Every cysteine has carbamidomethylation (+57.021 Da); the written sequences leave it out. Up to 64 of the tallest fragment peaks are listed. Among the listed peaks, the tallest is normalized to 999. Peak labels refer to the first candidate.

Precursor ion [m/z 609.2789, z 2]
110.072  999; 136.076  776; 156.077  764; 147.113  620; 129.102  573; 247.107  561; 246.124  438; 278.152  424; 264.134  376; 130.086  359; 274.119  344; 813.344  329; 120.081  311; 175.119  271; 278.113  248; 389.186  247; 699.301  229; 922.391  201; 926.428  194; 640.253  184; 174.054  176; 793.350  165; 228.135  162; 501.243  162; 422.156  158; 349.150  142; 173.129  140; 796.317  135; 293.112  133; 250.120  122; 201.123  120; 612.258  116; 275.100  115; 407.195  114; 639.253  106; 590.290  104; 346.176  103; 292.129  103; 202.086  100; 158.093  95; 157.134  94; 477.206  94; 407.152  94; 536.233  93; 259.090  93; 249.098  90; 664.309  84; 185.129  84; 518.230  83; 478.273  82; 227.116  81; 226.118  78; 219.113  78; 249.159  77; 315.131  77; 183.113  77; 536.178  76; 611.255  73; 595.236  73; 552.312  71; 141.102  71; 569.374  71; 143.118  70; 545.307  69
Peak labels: y1 +K = 147.113; y2 +M = 278.152; y3 +E = 407.195; y4 +E = 536.233; y5 +Y = 699.301; y6 +N = 813.344; y7 +I = 926.428; b2 +QY = 292.129; y1-H2O = 129.102; y1-NH3 = 130.086; y3-H2O = 389.186; y4-H2O = 518.230; y6-NH3 = 796.317; b2-H2O = 274.119; b2-NH3 = 275.100; b4-H2O = 501.243; b5-H2O = 664.309; b6-H2O = 793.350; b7-H2O = 922.391; a2 = 264.134; internal YEE = 422.156; imm(Y) = 136.076
Peptide: QYINYEEMK
P(correct): 0.99
Modified residues: none
Calculated monoisotopic mass: 1216.5434 Da
Precursor error: -0.1 ppm
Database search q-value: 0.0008
Neutral mass: 1216.543 Da

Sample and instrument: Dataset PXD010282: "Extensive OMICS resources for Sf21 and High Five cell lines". Species listed for the study: Spodoptera frugiperda and Trichoplusia ni. Recorded for this sample: strain: Sf21; material: cells; extract: tryptic peptides, high pH reversed-phase prefractionated; method: MaxQuant Andromeda peak list, HCD FTMS. The protein sample was treated with trypsin for digestion. Multiply charged fragments may be listed at their singly charged m/z, since the data were charge-deconvoluted.